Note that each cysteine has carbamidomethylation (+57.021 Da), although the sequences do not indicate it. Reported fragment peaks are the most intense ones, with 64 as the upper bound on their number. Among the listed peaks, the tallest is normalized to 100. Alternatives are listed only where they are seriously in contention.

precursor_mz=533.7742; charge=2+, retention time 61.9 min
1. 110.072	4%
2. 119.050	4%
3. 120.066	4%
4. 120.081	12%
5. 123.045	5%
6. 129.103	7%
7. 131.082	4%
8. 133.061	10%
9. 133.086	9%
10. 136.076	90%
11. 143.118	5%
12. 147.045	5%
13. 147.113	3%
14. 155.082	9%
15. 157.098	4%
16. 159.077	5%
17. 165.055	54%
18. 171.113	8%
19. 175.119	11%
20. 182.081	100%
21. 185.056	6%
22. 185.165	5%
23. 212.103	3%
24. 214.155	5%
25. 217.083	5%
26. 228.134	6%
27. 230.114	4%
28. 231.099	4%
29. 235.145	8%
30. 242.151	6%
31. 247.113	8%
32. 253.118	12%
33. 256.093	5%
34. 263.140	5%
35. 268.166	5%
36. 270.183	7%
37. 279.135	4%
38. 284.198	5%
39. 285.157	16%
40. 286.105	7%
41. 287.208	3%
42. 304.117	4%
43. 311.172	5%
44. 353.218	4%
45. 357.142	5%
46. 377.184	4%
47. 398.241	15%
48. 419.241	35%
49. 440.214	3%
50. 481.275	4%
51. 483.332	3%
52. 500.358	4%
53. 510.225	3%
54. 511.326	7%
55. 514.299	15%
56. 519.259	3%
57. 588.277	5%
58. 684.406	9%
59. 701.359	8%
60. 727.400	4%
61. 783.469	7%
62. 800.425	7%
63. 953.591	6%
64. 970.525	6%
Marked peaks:
m/z 182.081: y1
m/z 253.118: y2
m/z 171.113: b2
m/z 270.183: b3
m/z 398.241: b4
m/z 511.326: b5
m/z 727.400: b7
m/z 143.118: a2
m/z 483.332: a5
m/z 285.157: int GVQ
m/z 286.105: int TDS-H2O
m/z 304.117: int TDS
m/z 136.076: imm(Y)
Putative peptide: IGVQLTDSAY
Match confidence: almost certain
PTMs: none | Molecular formula: C47H75N11O17 | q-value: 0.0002 | Source protein: Phosphoenolpyruvate carboxykinase [GTP], mitochondrial (PCK2, Q16822) | Taxon: Homo sapiens | Peptide ends: one end was not made by the enzyme

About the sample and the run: This sample is of Homo sapiens origin. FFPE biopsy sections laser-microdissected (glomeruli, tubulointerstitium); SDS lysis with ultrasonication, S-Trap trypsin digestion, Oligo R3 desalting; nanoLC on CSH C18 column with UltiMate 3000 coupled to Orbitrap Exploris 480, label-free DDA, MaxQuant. Conditions of this sample: material: laser-microdissected kidney biopsy tissue (FFPE); clinical group: idiopathic nephrotic syndrome. Proteins were subjected to digestion with trypsin. The spectra come from Orbitrap Exploris 480, and fragmentation was by HCD.